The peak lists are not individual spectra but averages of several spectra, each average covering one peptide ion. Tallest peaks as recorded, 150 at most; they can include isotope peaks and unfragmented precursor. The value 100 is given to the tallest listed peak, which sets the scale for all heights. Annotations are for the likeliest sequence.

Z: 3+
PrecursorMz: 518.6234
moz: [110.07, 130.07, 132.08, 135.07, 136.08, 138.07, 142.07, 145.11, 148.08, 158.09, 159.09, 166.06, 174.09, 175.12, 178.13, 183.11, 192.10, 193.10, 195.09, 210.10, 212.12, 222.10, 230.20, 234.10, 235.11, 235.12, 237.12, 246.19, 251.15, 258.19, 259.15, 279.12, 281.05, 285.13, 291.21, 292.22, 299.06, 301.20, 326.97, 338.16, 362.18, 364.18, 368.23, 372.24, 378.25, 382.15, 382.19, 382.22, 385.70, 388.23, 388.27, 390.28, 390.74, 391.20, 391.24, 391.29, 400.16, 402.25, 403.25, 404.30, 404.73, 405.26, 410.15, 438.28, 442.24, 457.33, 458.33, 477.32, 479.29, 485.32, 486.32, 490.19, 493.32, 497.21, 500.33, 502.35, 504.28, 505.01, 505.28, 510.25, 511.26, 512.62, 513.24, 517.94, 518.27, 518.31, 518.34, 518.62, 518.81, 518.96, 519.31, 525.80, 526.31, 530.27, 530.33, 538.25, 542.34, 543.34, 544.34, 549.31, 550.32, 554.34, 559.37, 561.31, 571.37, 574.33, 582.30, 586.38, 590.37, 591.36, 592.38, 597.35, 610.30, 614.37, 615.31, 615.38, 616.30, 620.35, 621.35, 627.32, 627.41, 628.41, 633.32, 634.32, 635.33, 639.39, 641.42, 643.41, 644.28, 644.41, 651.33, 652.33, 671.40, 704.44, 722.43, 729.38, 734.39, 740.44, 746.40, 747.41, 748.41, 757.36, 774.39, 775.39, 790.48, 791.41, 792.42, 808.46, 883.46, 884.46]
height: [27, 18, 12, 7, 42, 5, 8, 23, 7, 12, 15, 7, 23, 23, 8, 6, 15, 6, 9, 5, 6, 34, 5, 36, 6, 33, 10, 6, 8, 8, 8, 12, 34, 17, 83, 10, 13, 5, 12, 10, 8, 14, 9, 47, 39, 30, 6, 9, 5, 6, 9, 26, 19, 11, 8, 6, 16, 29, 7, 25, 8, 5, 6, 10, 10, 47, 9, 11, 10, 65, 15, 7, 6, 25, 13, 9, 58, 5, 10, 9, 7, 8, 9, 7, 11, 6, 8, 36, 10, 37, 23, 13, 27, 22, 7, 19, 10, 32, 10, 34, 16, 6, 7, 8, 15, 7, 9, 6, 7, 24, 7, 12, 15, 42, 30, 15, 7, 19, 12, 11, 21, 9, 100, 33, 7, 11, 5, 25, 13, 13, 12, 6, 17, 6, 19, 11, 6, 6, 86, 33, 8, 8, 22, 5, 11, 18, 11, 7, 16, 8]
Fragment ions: 110.07 [immonium H], 145.11 [tag ion], 158.09 [y1-NH3], 159.09 [immonium W], 175.12 [y1], 230.20 [a1], 258.19 [b1], 372.24 [b2], 391.20 [y3], 404.73 [b5^2], 442.24 [y7^2], 457.33 [a3], 458.33 [a3+i], 485.32 [b3], 486.32 [b3+i], 504.28 [y4], 505.28 [y4+i], 512.62 [parent-H2O^3], 518.62 [parent^3], 518.96 [parent^3+i], 525.80 [b7^2], 550.32 [internal-LWHL], 615.31 [y5-H2O], 633.32 [y5], 634.32 [y5+i], 635.33 [y5+2i], 643.41 [a4], 644.41 [a4+i], 671.40 [b4], 729.38 [y6-NH3], 746.40 [y6], 747.41 [y6+i], 748.41 [y6+2i], 808.46 [b5], 883.46 [y7], 884.46 [y7+i]
Suggested sequence: [iTRAQ4plex]-INLWHLEITDR 99%
Modifications: an iTRAQ 4-plex tag on the N-terminus | Theoretical neutral mass: 1552.8484 Da | Intensity explained: 36% | Residues whose order the peaks leave open: T9-D10

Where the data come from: The sample was obtained from Plasmodium falciparum. The fragments were produced by HCD.